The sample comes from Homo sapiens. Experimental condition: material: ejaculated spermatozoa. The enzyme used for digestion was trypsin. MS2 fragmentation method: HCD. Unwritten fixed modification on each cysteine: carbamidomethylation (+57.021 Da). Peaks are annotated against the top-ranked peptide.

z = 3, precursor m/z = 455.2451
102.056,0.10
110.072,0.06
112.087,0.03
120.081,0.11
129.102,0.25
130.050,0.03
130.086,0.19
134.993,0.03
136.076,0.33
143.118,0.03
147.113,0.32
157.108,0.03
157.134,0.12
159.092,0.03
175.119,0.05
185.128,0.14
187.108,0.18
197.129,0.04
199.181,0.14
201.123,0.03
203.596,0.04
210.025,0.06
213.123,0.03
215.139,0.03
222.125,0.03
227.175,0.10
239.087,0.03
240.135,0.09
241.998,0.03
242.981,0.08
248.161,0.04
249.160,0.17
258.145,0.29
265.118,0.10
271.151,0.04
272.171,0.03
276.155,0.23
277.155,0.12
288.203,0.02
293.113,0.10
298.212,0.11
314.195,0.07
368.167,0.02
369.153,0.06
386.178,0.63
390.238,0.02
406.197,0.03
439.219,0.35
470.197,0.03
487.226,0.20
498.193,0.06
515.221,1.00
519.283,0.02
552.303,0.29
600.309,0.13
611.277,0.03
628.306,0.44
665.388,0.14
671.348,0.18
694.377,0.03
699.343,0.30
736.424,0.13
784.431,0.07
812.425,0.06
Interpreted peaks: 147.113 = y1 +K, 276.155 = y2 +E, 439.219 = y3 +Y, 552.303 = y4 +L, 665.388 = y5 +L, 736.424 = y6 +A, 271.151 = b2 +RN, 386.178 = b3 +D, 515.221 = b4 +E, 628.306 = b5 +L, 699.343 = b6 +A, 812.425 = b7 +L, 129.102 = y1-H2O, 130.086 = y1-NH3, 258.145 = y2-H2O, 368.167 = b3-H2O, 369.153 = b3-NH3, 498.193 = b4-NH3, 611.277 = b5-NH3, 600.309 = b10-H2O(2+), 487.226 = a4, 671.348 = a6, 784.431 = a7, 157.134 = internal-LA-CO, 185.128 = internal-LA, 199.181 = internal-LL-CO, 227.175 = internal-LL, 249.160 = internal-LY-CO, 265.118 = internal-YE-CO, 277.155 = internal-LY, 293.113 = internal-YE, 298.212 = internal-LAL, 390.238 = internal-LLY, 406.197 = internal-LYE, 519.283 = internal-LLYE, 102.056 = imm E, 112.087 = imm R-NH3, 136.076 = imm Y
Matches:
1) RNDELALLYEK - 0.99
Mods: none
Elemental formula: C60H98N16O20
Calculated mass: 1362.7143 Da
Intensity explained: 85%
Protein match: Cilia- and flagella-associated protein 58 (CFAP58, Q5T655)
Location: 620-630
Organism: Homo sapiens